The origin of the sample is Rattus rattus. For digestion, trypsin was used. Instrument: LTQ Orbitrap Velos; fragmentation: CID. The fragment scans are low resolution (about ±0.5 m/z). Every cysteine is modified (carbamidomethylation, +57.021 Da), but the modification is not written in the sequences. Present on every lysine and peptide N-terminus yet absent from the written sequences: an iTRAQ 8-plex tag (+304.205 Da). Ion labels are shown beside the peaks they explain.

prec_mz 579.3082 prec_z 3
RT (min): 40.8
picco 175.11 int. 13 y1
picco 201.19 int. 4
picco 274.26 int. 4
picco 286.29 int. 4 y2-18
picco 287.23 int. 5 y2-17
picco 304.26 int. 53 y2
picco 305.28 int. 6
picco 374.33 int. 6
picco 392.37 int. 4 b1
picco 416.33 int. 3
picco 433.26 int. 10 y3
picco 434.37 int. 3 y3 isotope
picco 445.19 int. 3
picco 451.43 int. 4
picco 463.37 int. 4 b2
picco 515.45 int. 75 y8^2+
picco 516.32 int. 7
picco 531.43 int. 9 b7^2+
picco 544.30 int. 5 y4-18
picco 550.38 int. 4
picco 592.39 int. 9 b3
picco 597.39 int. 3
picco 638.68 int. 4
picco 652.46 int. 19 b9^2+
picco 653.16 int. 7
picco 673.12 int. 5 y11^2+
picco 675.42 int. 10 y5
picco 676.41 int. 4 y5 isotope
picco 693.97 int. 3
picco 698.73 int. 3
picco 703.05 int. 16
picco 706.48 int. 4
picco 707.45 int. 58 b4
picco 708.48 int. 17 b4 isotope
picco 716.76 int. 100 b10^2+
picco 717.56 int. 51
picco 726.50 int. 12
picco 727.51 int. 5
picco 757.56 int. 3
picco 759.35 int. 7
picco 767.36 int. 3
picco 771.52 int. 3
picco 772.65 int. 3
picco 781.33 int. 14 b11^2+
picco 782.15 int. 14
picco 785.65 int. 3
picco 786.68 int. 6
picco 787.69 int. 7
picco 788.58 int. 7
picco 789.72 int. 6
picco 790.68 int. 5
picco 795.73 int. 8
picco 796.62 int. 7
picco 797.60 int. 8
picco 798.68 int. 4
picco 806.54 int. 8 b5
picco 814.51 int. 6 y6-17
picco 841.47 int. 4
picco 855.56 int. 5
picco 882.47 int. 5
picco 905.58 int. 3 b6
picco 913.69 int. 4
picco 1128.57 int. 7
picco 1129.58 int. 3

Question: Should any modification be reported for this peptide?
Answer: No, none.

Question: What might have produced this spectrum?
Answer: SAEDVVRLEEER (prob. 99%)

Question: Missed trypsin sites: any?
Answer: 1, located after R7.